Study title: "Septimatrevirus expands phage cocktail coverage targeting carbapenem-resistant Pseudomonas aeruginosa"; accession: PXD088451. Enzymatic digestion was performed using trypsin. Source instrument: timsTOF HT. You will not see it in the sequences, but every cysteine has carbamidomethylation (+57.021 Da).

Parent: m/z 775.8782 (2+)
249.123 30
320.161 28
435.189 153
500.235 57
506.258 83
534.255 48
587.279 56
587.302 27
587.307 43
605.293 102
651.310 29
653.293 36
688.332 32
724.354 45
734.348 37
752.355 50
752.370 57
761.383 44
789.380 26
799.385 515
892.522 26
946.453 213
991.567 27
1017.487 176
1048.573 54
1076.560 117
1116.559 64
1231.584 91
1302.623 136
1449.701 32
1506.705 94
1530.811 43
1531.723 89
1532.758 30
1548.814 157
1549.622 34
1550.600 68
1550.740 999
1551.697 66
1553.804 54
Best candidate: TFADVAFPDGHAFR
Estimated probability: 0.99
Alternative assignments: -
Modified residues: none
Explained intensity: 70%
Assignments: y5 = 587.307; y7 = 799.385; y8 = 946.453; y9 = 1017.487; y10 = 1116.559; y11 = 1231.584; y12 = 1302.623; y13 = 1449.701; b2 = 249.123; b3 = 320.161; b4 = 435.189; b5 = 534.255; b6 = 605.293; b7 = 752.355; b6-H2O = 587.279; b7-H2O = 734.348; a5 = 506.258; parent = 1550.740